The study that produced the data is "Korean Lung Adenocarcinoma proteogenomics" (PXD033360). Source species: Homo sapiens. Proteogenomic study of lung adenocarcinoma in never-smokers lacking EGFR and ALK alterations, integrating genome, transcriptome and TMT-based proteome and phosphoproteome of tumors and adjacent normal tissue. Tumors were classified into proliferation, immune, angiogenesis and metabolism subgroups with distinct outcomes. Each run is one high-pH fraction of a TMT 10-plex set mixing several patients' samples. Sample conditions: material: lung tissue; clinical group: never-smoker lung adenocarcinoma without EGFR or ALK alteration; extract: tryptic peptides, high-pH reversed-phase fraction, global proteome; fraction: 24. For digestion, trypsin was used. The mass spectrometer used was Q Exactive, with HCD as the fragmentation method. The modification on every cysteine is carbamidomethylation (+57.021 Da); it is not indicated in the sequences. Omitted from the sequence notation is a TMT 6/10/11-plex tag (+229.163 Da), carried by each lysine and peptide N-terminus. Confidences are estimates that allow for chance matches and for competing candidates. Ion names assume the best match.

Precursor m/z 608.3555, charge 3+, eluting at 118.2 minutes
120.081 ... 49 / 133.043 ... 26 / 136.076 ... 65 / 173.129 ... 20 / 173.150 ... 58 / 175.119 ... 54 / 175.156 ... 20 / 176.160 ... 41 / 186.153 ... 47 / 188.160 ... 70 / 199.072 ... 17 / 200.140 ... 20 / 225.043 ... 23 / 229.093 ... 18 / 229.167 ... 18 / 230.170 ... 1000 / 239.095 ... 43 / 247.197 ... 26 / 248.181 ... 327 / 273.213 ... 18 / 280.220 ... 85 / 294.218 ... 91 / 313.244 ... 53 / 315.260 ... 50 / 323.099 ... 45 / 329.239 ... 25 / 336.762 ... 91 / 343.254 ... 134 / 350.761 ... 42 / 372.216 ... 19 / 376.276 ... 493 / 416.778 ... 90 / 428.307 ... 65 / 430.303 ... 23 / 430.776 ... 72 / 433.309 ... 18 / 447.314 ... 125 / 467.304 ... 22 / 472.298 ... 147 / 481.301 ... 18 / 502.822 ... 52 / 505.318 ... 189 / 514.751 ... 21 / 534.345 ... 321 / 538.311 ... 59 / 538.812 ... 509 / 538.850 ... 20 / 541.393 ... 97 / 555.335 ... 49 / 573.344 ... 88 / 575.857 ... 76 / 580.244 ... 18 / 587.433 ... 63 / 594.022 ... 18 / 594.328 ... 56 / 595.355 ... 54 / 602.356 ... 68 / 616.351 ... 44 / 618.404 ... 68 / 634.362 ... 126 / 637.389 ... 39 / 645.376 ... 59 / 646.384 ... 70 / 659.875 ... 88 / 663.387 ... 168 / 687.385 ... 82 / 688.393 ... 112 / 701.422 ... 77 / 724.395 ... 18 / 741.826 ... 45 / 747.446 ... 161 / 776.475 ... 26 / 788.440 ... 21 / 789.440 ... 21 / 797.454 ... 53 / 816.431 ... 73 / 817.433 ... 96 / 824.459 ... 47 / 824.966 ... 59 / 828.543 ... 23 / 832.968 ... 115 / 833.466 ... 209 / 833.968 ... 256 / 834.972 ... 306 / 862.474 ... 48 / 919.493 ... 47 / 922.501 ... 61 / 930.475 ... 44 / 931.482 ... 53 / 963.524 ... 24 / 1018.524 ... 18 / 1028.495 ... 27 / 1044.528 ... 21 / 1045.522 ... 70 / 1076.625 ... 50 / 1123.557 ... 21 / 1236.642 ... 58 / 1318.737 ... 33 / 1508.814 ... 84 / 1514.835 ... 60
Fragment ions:
- 376.28: y1
- 505.32: y2
- 634.36: y3
- 747.45: y4
- 862.47: y5
- 963.52: y6
- 1123.56: y7
- 1236.64: y8
- 587.43: b1
- 294.22: b1(2+)
- 350.76: b2(2+)
- 430.78: b3(2+)
- 481.30: b4(2+)
- 1076.63: b5
- 538.81: b5(2+)
- 595.36: b6(2+)
- 1318.74: b7
- 659.88: b7(2+)
- 724.40: b8(2+)
- 616.35: y3-H2O
- 472.30: b4-H2O(2+)
- 602.36: parent-H2O(3+)
- 133.04: imm. C(cam)
- 230.17: whole tag
First choice: KLCTDLEEK - confident, 99%
Modifications: only the fixed ones
Bonds covered: 8 of 8
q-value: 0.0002
Neutral mass: 1822.045 Da
Residues whose order the peaks leave open: none
Probable co-eluting peptide: IETNENNLESAK, 3+, precursor 607.33. Ions: y2 447.31, y3 534.35, b3 573.34, y4 663.39, b4 687.39, y5 776.48, b5 816.43, b6 930.48